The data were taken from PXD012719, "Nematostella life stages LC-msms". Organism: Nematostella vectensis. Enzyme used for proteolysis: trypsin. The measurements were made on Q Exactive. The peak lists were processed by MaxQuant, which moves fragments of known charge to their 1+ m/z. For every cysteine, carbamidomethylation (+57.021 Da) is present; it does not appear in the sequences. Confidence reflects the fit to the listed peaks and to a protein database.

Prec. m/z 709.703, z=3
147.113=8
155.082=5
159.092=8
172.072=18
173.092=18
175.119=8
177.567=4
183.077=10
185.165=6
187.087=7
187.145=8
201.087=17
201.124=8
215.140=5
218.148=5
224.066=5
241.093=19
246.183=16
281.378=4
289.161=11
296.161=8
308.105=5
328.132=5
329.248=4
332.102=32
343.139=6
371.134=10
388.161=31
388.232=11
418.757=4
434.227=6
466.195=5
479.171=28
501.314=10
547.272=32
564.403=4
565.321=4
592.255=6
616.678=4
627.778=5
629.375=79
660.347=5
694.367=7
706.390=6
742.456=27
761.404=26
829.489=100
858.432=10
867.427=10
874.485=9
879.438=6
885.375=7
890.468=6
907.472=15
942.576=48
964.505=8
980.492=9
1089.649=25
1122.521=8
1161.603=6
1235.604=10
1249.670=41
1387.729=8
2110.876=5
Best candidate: EAIVDNVHDFLITIGEDVK - 0.99
Modified residues: none | Molecular formula: C95H151N23O32 | Theoretical neutral mass: 2126.0895 Da
Marked peaks: 147.113 -> y1+, 173.092 -> a2+, 183.077 -> b2-H2O+, 201.087 -> b2+, 246.183 -> y2+, 296.161 -> b3-H2O+, 547.272 -> y5+, 761.404 -> y7+, 874.485 -> y8+, 907.472 -> y16++, 1122.521 -> b10-H2O+, 1235.604 -> b11-H2O+, 1249.670 -> y11+